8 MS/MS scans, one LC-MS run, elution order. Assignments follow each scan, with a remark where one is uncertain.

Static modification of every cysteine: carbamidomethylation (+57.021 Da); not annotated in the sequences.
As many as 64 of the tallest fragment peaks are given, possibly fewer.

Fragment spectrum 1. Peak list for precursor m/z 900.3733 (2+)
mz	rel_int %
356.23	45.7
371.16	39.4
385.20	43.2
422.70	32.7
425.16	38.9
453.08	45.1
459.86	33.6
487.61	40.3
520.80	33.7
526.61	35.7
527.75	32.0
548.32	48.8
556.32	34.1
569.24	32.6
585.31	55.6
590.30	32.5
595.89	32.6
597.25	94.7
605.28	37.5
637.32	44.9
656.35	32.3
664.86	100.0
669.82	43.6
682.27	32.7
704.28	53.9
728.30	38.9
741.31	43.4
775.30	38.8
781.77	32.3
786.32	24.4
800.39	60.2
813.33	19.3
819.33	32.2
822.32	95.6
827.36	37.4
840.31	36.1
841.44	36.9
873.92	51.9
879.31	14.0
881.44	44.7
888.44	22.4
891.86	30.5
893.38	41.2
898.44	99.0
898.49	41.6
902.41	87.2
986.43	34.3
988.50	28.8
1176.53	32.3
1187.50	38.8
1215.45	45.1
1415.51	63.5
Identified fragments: {"822.32": "y15(2+)", "597.25": "y5", "585.31": "b7", "1215.45": "y10", "728.30": "b8-NH3", "891.86": "precursor-NH3(2+)", "813.33": "y15-H2O(2+)"}
Matches:
1. GVGGLSNCEEAETDM(+15.99)SK (0.40)

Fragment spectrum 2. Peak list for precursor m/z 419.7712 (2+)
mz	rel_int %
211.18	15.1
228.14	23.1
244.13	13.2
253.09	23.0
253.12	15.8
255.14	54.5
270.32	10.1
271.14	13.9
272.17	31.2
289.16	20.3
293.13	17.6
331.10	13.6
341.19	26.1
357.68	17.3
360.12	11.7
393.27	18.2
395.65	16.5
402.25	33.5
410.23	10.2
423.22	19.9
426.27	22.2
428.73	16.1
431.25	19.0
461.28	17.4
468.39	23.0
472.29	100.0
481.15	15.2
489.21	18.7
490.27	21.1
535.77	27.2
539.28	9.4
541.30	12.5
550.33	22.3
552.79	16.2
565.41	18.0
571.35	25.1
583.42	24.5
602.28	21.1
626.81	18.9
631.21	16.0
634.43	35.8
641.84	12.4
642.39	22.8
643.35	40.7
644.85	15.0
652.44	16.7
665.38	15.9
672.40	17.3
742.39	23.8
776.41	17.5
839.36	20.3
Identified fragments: nothing assigned
Matches: not identified

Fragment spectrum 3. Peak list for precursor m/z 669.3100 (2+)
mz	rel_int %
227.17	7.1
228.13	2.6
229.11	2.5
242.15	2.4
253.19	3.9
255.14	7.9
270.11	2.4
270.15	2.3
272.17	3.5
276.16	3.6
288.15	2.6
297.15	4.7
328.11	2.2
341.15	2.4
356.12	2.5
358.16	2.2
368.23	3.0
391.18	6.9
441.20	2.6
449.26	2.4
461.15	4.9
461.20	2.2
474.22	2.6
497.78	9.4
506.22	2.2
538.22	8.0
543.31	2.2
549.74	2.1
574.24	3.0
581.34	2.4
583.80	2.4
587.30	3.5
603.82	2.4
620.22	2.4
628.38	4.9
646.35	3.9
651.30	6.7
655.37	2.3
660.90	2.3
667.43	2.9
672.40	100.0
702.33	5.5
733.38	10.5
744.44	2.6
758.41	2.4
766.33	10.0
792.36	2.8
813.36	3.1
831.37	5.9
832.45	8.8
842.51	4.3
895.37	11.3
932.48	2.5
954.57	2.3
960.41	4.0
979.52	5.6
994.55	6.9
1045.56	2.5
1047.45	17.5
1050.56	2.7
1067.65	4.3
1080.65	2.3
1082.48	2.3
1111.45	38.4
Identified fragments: nothing assigned
Matches: unidentified

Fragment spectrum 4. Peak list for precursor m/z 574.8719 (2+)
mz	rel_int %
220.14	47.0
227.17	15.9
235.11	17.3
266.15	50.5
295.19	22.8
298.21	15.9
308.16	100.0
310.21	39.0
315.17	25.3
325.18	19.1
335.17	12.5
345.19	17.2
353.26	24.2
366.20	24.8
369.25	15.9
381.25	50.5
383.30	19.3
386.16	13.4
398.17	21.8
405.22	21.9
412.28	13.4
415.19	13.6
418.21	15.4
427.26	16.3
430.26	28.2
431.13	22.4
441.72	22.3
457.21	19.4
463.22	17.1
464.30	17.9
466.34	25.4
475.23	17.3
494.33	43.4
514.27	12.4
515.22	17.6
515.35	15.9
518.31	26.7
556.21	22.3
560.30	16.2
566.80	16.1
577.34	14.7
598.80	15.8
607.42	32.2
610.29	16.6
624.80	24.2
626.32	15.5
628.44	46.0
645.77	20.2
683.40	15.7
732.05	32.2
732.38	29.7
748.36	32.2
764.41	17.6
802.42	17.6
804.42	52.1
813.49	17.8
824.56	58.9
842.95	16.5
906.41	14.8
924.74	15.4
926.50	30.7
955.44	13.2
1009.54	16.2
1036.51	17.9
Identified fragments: {"308.16": "b3-NH3", "824.56": "y8", "628.44": "y6", "405.22": "b4-NH3", "325.18": "b3", "515.35": "y5"}
Matches:
1. NPLPVLAILAK (0.45)

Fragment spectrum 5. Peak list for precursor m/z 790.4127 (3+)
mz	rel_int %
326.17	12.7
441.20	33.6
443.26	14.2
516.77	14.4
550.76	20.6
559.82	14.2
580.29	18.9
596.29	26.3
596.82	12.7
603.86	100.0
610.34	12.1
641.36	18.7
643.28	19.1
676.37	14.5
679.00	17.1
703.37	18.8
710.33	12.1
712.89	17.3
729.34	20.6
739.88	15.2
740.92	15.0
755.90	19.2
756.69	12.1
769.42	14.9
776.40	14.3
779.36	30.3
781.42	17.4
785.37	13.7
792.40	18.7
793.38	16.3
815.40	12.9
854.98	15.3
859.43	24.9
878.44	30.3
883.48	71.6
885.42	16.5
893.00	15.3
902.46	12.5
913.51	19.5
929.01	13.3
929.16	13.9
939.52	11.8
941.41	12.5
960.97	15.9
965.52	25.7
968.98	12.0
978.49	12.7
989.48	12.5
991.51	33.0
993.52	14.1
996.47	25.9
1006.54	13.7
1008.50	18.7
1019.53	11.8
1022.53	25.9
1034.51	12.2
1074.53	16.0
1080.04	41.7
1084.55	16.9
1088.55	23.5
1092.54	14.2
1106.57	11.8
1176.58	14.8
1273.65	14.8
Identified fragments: nothing assigned
Matches: unidentified

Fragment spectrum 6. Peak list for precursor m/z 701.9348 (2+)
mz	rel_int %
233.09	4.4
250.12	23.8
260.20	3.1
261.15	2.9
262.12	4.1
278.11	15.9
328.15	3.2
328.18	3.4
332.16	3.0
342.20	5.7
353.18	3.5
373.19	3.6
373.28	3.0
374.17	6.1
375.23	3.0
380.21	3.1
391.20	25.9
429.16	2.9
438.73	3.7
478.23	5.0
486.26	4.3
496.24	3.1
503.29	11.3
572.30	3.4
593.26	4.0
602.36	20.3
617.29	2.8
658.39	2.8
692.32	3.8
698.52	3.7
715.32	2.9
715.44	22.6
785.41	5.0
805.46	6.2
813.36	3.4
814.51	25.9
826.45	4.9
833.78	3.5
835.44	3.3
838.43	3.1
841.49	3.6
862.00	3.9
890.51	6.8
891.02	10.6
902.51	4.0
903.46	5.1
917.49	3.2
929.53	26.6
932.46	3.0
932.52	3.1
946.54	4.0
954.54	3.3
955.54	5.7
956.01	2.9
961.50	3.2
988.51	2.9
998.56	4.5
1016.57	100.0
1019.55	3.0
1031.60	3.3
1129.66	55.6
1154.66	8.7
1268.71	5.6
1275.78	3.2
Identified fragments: nothing assigned
Matches: unidentified

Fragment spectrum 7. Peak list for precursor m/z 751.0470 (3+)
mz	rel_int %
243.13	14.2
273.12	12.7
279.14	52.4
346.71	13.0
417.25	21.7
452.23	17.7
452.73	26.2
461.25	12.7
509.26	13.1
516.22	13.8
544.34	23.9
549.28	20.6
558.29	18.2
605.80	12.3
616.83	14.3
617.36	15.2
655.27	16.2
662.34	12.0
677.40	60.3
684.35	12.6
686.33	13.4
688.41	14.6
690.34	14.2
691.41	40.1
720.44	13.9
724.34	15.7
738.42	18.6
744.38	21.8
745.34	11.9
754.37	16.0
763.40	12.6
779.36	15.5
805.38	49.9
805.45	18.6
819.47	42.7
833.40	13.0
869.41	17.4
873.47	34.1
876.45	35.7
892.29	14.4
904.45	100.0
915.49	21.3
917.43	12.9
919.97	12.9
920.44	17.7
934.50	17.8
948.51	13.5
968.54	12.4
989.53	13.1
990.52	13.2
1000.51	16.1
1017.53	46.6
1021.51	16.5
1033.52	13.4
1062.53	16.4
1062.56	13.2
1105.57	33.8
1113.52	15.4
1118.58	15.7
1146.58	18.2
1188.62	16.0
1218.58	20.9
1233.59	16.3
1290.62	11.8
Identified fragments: nothing assigned
Matches: unassigned

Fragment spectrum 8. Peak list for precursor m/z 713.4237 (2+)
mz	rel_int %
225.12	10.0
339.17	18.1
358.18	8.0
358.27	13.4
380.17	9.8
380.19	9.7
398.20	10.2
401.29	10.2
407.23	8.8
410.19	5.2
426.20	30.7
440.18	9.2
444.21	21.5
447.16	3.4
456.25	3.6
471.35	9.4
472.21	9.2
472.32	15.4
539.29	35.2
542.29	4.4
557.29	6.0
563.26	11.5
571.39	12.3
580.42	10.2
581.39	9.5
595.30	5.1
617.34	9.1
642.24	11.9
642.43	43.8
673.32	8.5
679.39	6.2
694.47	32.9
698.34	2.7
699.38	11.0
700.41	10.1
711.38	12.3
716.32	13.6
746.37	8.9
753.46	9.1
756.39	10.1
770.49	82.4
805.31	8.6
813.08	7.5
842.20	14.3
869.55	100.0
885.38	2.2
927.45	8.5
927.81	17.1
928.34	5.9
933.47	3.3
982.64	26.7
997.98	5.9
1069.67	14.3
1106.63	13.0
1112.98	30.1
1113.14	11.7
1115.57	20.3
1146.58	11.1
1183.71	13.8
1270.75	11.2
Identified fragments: nothing assigned
Matches: no peptide assigned

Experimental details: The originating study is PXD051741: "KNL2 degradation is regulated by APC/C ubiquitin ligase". The sample material stems from Arabidopsis thaliana. The study asks how the kinetochore protein KNL2 is degraded in Arabidopsis and tests the role of the APC/C ubiquitin ligase. Tagged KNL2 was affinity-purified from Arabidopsis suspension cells, and the co-purified proteins were identified by gel-based LC-MS/MS to find interaction partners, including ubiquitin-pathway proteins. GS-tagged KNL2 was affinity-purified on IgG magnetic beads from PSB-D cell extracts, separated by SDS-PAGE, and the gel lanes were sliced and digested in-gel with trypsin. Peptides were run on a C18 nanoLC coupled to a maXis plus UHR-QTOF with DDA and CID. Recorded for this sample: extract: IgG bead affinity purification, in-gel tryptic digest. The digest was prepared with trypsin. The instrument in this experiment was maXis.